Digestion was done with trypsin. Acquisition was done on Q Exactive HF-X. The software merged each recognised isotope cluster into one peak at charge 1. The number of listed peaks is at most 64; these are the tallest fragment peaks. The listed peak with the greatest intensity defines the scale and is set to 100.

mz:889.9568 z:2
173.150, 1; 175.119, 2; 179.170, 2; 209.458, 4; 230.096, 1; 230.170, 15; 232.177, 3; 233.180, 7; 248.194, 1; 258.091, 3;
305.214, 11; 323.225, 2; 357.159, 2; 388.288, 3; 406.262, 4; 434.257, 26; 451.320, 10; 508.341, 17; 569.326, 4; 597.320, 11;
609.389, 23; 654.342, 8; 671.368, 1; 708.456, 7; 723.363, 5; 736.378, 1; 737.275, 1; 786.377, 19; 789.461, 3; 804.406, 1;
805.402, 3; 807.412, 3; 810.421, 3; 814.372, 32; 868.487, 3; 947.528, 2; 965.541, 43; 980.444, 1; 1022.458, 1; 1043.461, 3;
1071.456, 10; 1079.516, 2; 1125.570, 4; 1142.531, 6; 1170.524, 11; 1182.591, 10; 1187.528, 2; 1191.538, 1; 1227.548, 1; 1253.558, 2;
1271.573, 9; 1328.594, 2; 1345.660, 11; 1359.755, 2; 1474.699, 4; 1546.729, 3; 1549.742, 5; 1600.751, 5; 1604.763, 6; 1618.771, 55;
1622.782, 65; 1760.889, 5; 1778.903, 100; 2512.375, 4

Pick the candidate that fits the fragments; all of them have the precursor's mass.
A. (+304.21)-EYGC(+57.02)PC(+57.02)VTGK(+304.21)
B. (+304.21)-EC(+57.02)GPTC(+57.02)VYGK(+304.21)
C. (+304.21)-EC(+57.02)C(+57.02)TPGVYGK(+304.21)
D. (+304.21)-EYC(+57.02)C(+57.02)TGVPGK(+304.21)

A fits best. b and y ions matched in the spectrum: 17 for A, 6 for B, 6 for C and 8 for D.

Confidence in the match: almost certain, 99%
Assigned peaks: 451.320 y(1); 508.341 y(2); 609.389 y(3); 708.456 y(4); 868.487 y(5); 965.541 y(6); 1125.570 y(7); 1182.591 y(8); 1345.660 y(9); 434.257 b(1); 597.320 b(2); 654.342 b(3); 814.372 b(4); 1071.456 b(6); 1170.524 b(7); 1271.573 b(8); 1328.594 b(9); 947.528 y(6)-H2O; 1253.558 b(8)-H2O; 406.262 a(1); 569.326 a(2); 786.377 a(4); 1043.461 a(6); 1142.531 a(7); 1778.903 p; 230.096 int. C(+57.02)P-CO; 258.091 int. C(+57.02)P; 357.159 int. PC(+57.02)V; 305.214 whole tag